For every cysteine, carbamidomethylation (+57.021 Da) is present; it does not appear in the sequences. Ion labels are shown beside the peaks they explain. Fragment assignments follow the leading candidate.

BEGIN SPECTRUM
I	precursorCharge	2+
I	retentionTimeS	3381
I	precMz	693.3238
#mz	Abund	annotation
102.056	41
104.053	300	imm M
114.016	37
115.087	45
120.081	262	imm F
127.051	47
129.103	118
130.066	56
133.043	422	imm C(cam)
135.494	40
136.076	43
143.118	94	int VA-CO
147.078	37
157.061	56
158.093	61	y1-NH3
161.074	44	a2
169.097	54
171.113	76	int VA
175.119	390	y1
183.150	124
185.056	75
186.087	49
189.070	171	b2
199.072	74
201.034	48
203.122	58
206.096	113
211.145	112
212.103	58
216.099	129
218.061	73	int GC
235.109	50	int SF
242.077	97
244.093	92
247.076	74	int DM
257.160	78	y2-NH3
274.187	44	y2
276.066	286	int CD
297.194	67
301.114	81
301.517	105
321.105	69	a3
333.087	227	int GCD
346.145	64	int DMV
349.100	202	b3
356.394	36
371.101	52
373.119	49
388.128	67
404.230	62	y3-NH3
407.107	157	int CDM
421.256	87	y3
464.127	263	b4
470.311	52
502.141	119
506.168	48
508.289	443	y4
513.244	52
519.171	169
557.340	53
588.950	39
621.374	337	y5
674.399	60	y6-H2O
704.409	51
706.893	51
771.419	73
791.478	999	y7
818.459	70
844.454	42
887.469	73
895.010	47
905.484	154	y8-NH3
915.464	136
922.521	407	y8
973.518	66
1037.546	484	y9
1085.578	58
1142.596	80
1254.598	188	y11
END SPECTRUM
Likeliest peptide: MGCDMVALSFVR
Probability: 0.99
Alternative assignments: none
Error: +2.1 ppm
Intensity explained: 66%
Bond coverage: 10 of 11
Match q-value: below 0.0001
Protein: Pyruvate kinase (pyk, A0ABY6IF33)
Position in protein: 182-193
Neutral mass: 1384.633 Da
Residues the ladder does not order: V6-A7

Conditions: The sample comes from Streptomyces peucetius subsp. caesius. Proteins were cut into peptides with trypsin. Precursors were fragmented using HCD; instrument: Q Exactive HF.